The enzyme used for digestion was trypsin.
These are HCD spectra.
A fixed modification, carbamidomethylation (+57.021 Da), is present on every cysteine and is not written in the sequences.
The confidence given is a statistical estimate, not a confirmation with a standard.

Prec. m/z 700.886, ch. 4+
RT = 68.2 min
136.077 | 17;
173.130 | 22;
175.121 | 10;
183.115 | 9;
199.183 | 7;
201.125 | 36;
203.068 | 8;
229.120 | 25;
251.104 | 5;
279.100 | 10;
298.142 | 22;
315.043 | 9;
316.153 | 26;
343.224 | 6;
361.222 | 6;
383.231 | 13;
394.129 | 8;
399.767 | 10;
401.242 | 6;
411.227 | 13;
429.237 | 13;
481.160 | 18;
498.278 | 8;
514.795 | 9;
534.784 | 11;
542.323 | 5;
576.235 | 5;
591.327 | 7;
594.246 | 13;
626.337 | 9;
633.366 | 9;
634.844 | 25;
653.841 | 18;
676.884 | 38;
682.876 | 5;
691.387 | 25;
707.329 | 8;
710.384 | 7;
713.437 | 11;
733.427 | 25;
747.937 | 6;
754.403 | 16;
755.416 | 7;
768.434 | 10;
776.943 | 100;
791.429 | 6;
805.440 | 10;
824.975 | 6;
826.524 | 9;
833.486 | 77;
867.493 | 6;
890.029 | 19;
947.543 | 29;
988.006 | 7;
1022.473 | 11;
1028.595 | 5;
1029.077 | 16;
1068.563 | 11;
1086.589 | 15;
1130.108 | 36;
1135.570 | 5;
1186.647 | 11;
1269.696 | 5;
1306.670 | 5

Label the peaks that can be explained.
mz,ion
175.12,y1
633.37,y10++
676.88,y11++
733.43,y12++
776.94,y13++
833.49,y14++
890.03,y15++
947.54,y16++
1029.08,y17++
1086.59,y18++
1130.11,y19++
1186.65,y20++
791.43,y20+++
229.12,b2
316.15,b3
429.24,b4
542.32,b5
1022.47,b9
1135.57,b10
383.23,y6-NH3++
768.43,y13-NH3++
824.98,y14-NH3++
298.14,b3-H2O
411.23,b4-H2O
201.13,a2
401.24,a4
203.07,int(DS)
251.10,int(DY-CO)
279.10,int(DY)
394.13,int(DYD)
481.16,int(SDYD)
136.08,Y immonium

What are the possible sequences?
{"LDSLLSDYDILSLSNIQQHSVRKR": 0.99}